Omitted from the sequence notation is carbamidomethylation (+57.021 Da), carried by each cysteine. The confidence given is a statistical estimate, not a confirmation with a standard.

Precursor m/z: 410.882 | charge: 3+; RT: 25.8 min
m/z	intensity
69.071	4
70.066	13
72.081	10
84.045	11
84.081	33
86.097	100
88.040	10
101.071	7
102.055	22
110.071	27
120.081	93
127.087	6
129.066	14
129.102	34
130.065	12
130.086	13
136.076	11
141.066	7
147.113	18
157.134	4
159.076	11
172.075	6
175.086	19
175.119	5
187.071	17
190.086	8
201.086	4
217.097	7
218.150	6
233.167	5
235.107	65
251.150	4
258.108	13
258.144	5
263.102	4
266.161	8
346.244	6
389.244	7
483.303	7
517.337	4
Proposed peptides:
- DVYCPIHKAK: high
PTMs: only the fixed ones
Molecular formula: C55H87N15O15S
Monoisotopic mass: 1229.6227 Da
Share of listed intensity explained: 44%
Bond coverage: 4 of 9
Measured neutral mass: 1229.624 Da
Peaks accounted for:
69.071	4	unassigned
70.066	13	immonium P
72.081	10	immonium V
84.045	11	unassigned
84.081	33	immonium K-NH3
86.097	100	immonium L/I
88.040	10	a1
101.071	7	unassigned
102.055	22	unassigned
110.071	27	immonium H
120.081	93	unassigned
127.087	6	unassigned
129.066	14	unassigned
129.102	34	y1-H2O
130.065	12	unassigned
130.086	13	y1-NH3
136.076	11	immonium Y
141.066	7	unassigned
147.113	18	y1
157.134	4	unassigned
159.076	11	unassigned
172.075	6	unassigned
175.086	19	unassigned
175.119	5	unassigned
187.071	17	unassigned
190.086	8	unassigned
201.086	4	unassigned
217.097	7	unassigned
218.150	6	y2
233.167	5	unassigned
235.107	65	unassigned
251.150	4	unassigned
258.108	13	unassigned
258.144	5	unassigned
263.102	4	unassigned
266.161	8	unassigned
346.244	6	y3
389.244	7	unassigned
483.303	7	y4
517.337	4	unassigned

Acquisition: Digestion of the proteins employed trypsin. Fragmentation technique: HCD.